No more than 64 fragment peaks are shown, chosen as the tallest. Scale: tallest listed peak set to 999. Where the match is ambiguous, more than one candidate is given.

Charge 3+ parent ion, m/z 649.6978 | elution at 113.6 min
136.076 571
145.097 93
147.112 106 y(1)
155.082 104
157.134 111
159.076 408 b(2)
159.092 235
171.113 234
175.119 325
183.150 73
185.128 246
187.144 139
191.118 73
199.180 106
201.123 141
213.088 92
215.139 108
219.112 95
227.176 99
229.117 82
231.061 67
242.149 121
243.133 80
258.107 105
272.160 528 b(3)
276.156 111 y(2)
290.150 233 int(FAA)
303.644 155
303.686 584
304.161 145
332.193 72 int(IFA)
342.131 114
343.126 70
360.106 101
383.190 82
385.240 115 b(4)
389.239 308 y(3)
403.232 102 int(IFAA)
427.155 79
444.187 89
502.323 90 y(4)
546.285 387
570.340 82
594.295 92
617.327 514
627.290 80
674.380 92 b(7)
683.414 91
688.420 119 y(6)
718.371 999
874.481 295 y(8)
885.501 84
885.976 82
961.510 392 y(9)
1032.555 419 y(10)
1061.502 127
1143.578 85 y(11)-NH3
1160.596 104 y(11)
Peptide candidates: {"SALIFAALQASGESVIIEK": "99%"}
Formula: C88H147N21O28; Bonds covered: 13 of 18; From protein: 3-phosphoshikimate 1-carboxyvinyltransferase (aroA, Q8DUV8); Protein's organism: Streptococcus mutans; Observed mass: 1946.072 Da; Residues the ladder does not order: S1-A2, F5-A7, G12-E13, S14-V15

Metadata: Derived from Streptococcus mutans serotype C. Sample conditions: material: cytoplasmic membrane; medium: Terleckyj defined medium; genotype: wild type. Digestion was done with trypsin. Data were collected on Q Exactive HF.